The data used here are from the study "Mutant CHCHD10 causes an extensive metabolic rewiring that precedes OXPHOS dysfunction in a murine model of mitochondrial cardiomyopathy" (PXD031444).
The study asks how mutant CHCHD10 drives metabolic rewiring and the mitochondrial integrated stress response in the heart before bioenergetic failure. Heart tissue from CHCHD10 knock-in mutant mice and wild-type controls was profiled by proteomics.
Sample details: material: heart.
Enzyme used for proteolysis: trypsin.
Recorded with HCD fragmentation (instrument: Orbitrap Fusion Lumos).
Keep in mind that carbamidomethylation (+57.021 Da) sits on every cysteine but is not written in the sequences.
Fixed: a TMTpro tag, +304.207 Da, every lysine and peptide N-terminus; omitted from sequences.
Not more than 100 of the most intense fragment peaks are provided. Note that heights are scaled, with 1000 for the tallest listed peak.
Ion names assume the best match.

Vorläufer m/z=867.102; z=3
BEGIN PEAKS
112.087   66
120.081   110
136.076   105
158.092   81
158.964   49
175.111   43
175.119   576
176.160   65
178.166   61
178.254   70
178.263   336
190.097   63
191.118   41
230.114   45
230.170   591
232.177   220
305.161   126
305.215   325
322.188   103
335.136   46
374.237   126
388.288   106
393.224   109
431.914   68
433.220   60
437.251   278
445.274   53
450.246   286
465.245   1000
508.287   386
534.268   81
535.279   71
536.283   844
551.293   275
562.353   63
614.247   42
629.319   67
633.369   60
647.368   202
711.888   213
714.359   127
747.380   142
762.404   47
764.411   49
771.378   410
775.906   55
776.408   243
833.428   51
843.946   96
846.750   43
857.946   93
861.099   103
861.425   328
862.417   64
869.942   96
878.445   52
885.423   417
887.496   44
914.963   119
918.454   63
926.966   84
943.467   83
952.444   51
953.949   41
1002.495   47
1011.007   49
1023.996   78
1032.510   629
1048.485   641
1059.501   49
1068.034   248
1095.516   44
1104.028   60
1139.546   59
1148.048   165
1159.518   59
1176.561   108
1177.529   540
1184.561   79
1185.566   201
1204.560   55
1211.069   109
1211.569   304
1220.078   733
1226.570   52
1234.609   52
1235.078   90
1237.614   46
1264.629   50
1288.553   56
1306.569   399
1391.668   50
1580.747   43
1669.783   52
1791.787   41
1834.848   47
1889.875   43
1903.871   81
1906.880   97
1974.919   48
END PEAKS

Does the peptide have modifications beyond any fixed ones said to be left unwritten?
No.

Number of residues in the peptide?
17 residues.

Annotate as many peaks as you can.
| m/z | ion |
|---|---|
| 112.087 | Imm-R-NH3 |
| 120.081 | Imm-F |
| 136.076 | Imm-Y |
| 158.092 | y(1)-NH3 |
| 175.119 | y(1) |
| 230.114 | int TGA |
| 305.161 | y(2)-NH3 |
| 305.215 | cleaved tag |
| 322.188 | y(2) |
| 335.136 | int YNG |
| 393.224 | y(3) |
| 433.220 | y(4)-NH3 |
| 437.251 | a(1) |
| 450.246 | y(4) |
| 465.245 | b(1) |
| 508.287 | a(2) |
| 534.268 | y(5)-NH3 |
| 536.283 | b(2) |
| 551.293 | y(5) |
| 562.353 | int KE |
| 647.368 | b(6)++ |
| 711.888 | b(7)++ |
| 714.359 | y(6) |
| 747.380 | b(4) |
| 771.378 | y(7) |
| 776.408 | b(8)++ |
| 833.428 | a(5) |
| 857.946 | b(9)++ |
| 861.099 | precursor-H2O+++ |
| 861.425 | b(5) |
| 869.942 | y(12)++ |
| 885.423 | y(8) |
| 887.496 | int PNNKE |
| 914.963 | b(10)++ |
| 918.454 | y(13)-NH3++ |
| 926.966 | y(13)++ |
| 943.467 | b(11)++ |
| 1023.996 | y(15)-NH3++ |
| 1032.510 | y(15)++ |
| 1048.485 | y(9) |
| 1068.034 | y(16)++ |
| 1095.516 | b(14)-NH3++ |
| 1104.028 | b(14)++ |
| 1139.546 | b(15)++ |
| 1159.518 | y(10)-H2O |
| 1177.529 | y(10) |
| 1288.553 | y(11)-H2O |
| 1306.569 | y(11) |

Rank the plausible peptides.
CAPNNKEEYNGYTGAFR 99%